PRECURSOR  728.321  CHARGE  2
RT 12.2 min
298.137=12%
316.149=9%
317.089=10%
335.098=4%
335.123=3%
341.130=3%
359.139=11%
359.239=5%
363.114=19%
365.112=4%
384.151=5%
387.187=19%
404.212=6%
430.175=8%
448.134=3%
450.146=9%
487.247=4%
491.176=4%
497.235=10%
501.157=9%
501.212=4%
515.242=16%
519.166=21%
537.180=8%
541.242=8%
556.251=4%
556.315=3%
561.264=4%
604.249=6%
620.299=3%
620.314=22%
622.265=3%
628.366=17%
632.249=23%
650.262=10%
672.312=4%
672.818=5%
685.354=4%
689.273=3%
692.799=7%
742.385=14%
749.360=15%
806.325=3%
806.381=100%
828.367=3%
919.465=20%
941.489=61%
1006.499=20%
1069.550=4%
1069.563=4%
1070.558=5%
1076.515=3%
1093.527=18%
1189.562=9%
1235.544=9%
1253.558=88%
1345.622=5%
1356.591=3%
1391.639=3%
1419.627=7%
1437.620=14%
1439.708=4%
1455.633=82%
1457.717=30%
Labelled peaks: 359.239 is y3 +ALR, 620.314 is y5 +NM[Oxidation], 749.360 is y6 +E, 806.381 is y7 +G, 919.465 is y8 +I, 1006.499 is y9 +S, 1093.527 is y10 +S, 1253.558 is y11 +C[Carbamidomethyl], 692.799 is y12^2 +M, 363.114 is b3 +AMC[Carbamidomethyl], 450.146 is b4 +S, 537.180 is b5 +S, 650.262 is b6 +I, 556.315 is y5-CH4SO, 742.385 is y7-CH4SO, 1189.562 is y11-CH4SO, 1235.544 is y11-H2O, 519.166 is b5-H2O, 632.249 is b6-H2O, 689.273 is b7-H2O, 335.123 is a3, 622.265 is a6, 1455.633 is prec, 317.089 is internal-C[Carbamidomethyl]SS-H2O, 335.098 is internal-C[Carbamidomethyl]SS
Top hit: AMC[Carbamidomethyl]SSIGENM[Oxidation]ALR
Estimated confidence: 0.99
Modified residues: carbamidomethylation on C3 and oxidation on M10; Elemental formula: C56H98N18O21S3; Matched intensity: 61%; Cleavages seen: 9 of 12; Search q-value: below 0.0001; Neutral mass: 1454.627 Da; Residues the ladder does not order: N9-M10, A11-R13
Likely also present: DSIAQPDTPPSSIK/2 at m/z 728.37, with 316.149 is b3, 387.187 is b4, 515.242 is b5, 628.366 is y6, 828.367 is b8, 941.489 is y9, 1069.550 is y10

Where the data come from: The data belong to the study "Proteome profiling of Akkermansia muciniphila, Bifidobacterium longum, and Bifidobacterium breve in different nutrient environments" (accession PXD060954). The analysed material came from Akkermansia muciniphila ATCC BAA-835. Sample conditions: strain: ATCC BAA-835; treatment: monoculture; medium: BHI base medium; material: cell pellet; time: 24 h. Digestion of the proteins employed trypsin. The experiment used timsTOF Pro as its mass spectrometer.